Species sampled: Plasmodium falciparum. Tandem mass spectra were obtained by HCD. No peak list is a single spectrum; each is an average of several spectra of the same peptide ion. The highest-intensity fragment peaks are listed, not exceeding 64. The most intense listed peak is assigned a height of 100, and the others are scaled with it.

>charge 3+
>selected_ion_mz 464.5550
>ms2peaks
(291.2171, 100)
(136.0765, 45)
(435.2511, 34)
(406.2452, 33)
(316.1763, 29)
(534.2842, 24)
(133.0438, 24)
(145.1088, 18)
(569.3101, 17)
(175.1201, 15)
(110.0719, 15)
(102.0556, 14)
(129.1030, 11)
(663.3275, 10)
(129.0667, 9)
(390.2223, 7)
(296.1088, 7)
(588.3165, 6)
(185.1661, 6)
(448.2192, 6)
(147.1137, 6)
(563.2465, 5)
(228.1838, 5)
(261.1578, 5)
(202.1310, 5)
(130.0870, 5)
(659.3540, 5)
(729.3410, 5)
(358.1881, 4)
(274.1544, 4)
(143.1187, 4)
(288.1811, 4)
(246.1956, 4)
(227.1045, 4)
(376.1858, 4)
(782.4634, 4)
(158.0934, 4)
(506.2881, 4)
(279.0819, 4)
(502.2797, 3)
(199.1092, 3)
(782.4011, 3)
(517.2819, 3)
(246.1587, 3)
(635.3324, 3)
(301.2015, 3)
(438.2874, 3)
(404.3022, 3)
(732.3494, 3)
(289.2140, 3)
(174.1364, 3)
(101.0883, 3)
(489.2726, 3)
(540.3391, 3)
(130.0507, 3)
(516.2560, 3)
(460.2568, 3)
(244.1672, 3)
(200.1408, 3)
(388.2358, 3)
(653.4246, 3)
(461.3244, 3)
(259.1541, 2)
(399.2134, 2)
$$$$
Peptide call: (itraq4)-GNFAEC(cam)YDK(itraq4)
P(correct): 0.99
Chemical formula: C55[13C]6H90N14[15N]2O19S; Calculated monoisotopic mass: 1390.6431 Da; Intensity explained: 64%; Bond coverage: 7 of 8; Order not shown by the fragments: F3-A4
Fragment assignments: immonium E (102.0556); immonium C(cam) (133.0438); immonium Y (136.0765); tag ion (145.1088); a1 (174.1364); b1 (202.1310); a2 (288.1811); y1 (291.2171); b2 (316.1763); y2-18 (388.2358); y2 (406.2452); a3 (435.2511); a4 (506.2881); b4 (534.2842); y3 (569.3101); a5 (635.3324); b5 (663.3275); y4 (729.3410)